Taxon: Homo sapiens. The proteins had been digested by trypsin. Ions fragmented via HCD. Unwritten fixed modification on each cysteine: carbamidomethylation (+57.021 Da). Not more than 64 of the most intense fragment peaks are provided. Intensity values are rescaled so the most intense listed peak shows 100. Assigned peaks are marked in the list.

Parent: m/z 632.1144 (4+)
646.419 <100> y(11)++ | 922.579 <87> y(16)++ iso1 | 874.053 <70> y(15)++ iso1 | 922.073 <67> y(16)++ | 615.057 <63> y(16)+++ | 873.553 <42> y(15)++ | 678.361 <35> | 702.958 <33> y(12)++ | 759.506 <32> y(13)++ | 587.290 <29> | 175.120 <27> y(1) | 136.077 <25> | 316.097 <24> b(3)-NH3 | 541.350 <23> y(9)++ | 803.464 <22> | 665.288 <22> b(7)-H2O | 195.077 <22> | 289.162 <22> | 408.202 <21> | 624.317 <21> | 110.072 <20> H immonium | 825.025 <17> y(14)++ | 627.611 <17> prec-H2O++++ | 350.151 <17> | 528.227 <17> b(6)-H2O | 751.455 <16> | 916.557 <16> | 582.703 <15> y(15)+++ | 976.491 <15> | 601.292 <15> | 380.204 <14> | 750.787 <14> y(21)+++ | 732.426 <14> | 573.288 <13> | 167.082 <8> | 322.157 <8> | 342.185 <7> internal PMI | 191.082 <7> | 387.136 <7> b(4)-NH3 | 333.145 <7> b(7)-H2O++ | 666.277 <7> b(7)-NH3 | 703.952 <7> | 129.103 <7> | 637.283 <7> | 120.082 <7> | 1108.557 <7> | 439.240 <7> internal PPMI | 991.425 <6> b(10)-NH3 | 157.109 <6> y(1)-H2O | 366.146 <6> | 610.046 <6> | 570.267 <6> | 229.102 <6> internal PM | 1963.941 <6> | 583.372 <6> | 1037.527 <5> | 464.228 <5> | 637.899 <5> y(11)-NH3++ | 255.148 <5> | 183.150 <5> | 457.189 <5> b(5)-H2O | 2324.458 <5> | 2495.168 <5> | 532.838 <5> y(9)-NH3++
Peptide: QM(ox)GAAAHPPMILPLPLRKPTTLR [good]
Modifications: oxidation on M2
Molecular formula: C113H193N33O28S2
Explained intensity: 64%
Backbone bonds with an ion: 9 of 22
From protein: Coiled-coil domain-containing protein 74B (CCDC74B, Q96LY2)
Residues: 251-273
Precursor neutral mass: 2524.428 Da